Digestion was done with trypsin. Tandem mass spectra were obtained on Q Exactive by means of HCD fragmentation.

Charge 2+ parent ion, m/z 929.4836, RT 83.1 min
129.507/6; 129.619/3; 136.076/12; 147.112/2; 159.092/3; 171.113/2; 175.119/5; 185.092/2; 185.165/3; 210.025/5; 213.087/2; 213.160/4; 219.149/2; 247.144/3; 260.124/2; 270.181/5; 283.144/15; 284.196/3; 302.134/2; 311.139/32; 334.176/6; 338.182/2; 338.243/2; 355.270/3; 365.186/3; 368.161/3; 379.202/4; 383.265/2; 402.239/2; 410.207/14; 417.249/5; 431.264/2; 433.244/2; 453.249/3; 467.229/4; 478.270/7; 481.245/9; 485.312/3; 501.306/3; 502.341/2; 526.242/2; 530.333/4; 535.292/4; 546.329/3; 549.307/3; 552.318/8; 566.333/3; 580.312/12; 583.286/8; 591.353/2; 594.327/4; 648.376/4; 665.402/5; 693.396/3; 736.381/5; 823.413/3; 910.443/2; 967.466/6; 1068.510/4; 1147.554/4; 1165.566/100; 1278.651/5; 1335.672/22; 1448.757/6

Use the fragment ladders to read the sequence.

In neutral form, the 2+ precursor at m/z 929.4836 has a mass of 1856.953 Da.

From the C-terminus, the y series, with water plus one proton (19.018) as its origin:
y1 175.119: +156.101 = R
y2 338.182: +163.063 = Y
y4 526.242: +188.060 = a gap, perhaps G + M, or S + T
y6 736.381: +210.139 = a gap, perhaps L/I + P
y7 823.413: +87.032 = S
y8 910.443: +87.030 = S
y9 967.466: +57.023 = G
y10 1068.510: +101.044 = T
y11 1165.566: +97.056 = P
y12 1278.651: +113.085 = L/I
y13 1335.672: +57.021 = G
y14 1448.757: +113.085 = L/I
From the last y ion to the whole peptide (MH+): 409.20 = a gap (residues unknown)

b ladder (N-terminus first), start = proton (1.007):
b2 311.139: +310.132 = a gap, perhaps F + Y
b3 410.207: +99.068 = V
b5 580.312: +170.105 = a gap, perhaps A + V, or G + L/I
b6 693.396: +113.084 = L/I

Combined: {310.132}VLGLPTGSS{210.139}{188.060}YR. These steps give only the mass of each gap. Leu and Ile weigh the same, so both are written L.

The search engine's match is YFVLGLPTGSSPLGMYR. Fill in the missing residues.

- YF: calculated 310.132, observed 310.132
- PL: calculated 210.137, observed 210.139
- GM: calculated 188.062, observed 188.060
Its calculated mass is 1856.949 Da, and the precursor gives 1856.953.

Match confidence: 0.99
Annotated peaks: y1 = 175.119 | y2 = 338.182 | y4 = 526.242 | y6 = 736.381 | y7 = 823.413 | y8 = 910.443 | y9 = 967.466 | y10 = 1068.510 | y11 = 1165.566 | y11(2+) = 583.286 | y12 = 1278.651 | y13 = 1335.672 | y14 = 1448.757 | b2 = 311.139 | b3 = 410.207 | b5 = 580.312 | b6 = 693.396 | y11-H2O = 1147.554 | a2 = 283.144 | a5 = 552.318 | a6 = 665.402 | internal-LG = 171.113 | internal-SP = 185.092 | internal-VL-CO = 185.165 | internal-VL = 213.160 | internal-FV-CO = 219.149 | internal-FV = 247.144 | internal-VLG = 270.181 | internal-LGL = 284.196 | internal-VLGL = 383.265 | internal-FVLG = 417.249 | imm. Y = 136.076